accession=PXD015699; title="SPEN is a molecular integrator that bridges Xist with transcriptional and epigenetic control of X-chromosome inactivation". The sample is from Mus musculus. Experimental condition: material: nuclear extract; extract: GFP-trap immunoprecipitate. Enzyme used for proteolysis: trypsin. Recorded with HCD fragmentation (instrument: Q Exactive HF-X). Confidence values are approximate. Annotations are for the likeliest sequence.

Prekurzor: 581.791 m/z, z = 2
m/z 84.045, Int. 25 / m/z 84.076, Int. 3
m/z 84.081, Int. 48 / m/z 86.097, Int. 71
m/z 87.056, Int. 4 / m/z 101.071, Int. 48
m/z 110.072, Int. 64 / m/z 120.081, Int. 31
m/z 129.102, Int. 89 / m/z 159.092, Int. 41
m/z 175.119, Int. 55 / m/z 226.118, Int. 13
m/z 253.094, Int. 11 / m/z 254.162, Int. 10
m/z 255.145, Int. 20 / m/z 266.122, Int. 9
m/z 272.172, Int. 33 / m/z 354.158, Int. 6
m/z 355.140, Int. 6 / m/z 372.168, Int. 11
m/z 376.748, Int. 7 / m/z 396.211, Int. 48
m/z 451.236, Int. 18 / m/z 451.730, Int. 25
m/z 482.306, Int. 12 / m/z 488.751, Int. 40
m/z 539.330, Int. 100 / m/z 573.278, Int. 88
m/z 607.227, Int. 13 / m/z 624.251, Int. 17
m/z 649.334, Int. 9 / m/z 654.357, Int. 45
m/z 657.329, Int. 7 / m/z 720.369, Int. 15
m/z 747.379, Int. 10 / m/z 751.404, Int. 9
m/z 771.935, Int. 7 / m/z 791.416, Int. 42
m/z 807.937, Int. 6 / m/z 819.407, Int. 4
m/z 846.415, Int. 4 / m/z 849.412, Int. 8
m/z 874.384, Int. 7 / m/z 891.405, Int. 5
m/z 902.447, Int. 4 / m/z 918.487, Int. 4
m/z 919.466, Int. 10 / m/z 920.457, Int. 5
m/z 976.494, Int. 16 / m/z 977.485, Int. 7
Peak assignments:
- imm. Q-17, 84.045
- imm. L/I, 86.097
- imm. Q, 101.071
- imm. H, 110.072
- imm. W, 159.092
- y(1), 175.119
- int(HD), 253.094
- y(2)-18, 254.162
- y(2)-17, 255.145
- int(QH), 266.122
- y(2), 272.172
- b(3)-18, 354.158
- b(3)-17, 355.140
- b(3), 372.168
- y(7)^2, 396.211
- y(8)-18^2, 451.236
- y(8)-17^2, 451.730
- y(4), 482.306
- y(9)^2, 488.751
- y(5), 539.330
- prec-17^2, 573.278
- b(5)-17, 607.227
- b(5), 624.251
- y(6), 654.357
- y(7), 791.416
- b(8)-17, 874.384
- b(8), 891.405
- y(8)-17, 902.447
- y(8), 919.466
- y(9), 976.494
Sequences that fit: {"WGQHDGPLPR": "very high"}
Calculated monoisotopic mass: 1161.5679 Da; Intensity explained: 76%; Organism: Mus musculus; Measured neutral mass: 1161.567 Da; Order not shown by the fragments: P7-L8